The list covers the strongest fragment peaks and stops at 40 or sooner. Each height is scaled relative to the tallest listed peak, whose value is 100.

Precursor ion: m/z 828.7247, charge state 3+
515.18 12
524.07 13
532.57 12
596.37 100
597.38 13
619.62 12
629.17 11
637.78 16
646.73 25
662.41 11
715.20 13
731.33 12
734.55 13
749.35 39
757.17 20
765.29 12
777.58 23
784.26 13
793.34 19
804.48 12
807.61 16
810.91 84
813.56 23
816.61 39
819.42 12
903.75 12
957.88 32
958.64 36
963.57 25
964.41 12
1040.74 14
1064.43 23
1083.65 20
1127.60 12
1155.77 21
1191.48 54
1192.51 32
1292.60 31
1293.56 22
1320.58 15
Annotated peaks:
662.41: y6
777.58: y7 +D
963.57: y8 +W
1191.48: y10 +PM
596.37: y10^2
1320.58: y11 +E
1064.43: b10
1292.60: b12 +VE
646.73: b12^2
637.78: b12-H2O^2
964.41: y8 iso1
1192.51: y10 iso1
1293.56: b12 iso1
Top candidate: TAAKDFVTTEVEPMWDAADVMR picked at isotope +1 (prob. 0.90)
Mods: none; Molecular formula: C108H167N27O36S2; Calculated monoisotopic mass: 2482.1508 Da; Measured neutral mass: 2483.152 Da (M+1 peak)

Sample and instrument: Experimental condition: organism: Homo sapiens; material: ancient dental calculus. The peptides come from proteins digested with trypsin. Low-resolution MS/MS; allow 0.5 m/z on fragment masses.